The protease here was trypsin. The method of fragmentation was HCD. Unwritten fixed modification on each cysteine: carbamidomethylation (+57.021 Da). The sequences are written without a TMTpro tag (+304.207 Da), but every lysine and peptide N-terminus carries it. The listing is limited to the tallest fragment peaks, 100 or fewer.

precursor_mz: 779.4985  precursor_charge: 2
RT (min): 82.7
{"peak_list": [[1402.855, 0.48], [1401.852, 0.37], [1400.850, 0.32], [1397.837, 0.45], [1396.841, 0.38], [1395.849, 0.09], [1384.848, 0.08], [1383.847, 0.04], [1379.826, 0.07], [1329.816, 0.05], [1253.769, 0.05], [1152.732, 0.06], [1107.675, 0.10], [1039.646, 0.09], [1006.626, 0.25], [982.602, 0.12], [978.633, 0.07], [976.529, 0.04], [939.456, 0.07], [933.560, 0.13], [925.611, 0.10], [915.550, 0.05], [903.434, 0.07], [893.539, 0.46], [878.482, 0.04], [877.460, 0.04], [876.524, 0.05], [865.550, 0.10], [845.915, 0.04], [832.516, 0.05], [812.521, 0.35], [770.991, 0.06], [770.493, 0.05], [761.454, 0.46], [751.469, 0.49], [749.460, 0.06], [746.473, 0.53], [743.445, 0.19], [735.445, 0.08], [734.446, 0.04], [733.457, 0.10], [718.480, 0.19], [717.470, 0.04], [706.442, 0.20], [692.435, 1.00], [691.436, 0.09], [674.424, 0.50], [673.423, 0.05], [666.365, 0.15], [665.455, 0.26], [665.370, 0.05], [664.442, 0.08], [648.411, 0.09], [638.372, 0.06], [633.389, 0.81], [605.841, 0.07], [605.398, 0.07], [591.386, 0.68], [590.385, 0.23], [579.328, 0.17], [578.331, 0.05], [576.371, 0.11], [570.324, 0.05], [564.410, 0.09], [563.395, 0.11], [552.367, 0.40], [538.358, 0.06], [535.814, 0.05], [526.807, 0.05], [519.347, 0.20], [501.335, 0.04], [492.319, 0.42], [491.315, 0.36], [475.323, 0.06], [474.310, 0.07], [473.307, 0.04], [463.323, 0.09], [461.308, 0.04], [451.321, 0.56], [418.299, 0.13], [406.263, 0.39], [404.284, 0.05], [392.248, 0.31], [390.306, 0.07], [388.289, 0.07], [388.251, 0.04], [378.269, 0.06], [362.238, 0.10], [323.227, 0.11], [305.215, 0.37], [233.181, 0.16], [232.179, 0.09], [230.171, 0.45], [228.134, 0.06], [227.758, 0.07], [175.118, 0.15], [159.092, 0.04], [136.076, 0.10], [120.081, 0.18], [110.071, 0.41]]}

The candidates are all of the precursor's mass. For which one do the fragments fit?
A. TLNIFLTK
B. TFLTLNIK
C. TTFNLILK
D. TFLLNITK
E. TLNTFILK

A. The number of matched b and y ions is 14 for A, 5 for B, 5 for C, 8 for D and 10 for E.

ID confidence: 0.99
Fragment assignments: 120.081 imm(F), 305.215 cleaved tag, 378.269 a1+, 406.263 b1+, 451.321 y1+, 501.335 b2-H2O+, 519.347 b2+, 552.367 y2+, 605.398 a3+, 633.389 b3+, 665.455 y3+, 718.480 a4+, 746.473 b4+, 770.493 precursor-H2O++, 770.991 precursor-NH3++, 812.521 y4+, 865.550 a5+, 876.524 b5-NH3+, 893.539 b5+, 925.611 y5+, 978.633 a6+, 1006.626 b6+, 1039.646 y6+, 1107.675 b7+, 1152.732 y7+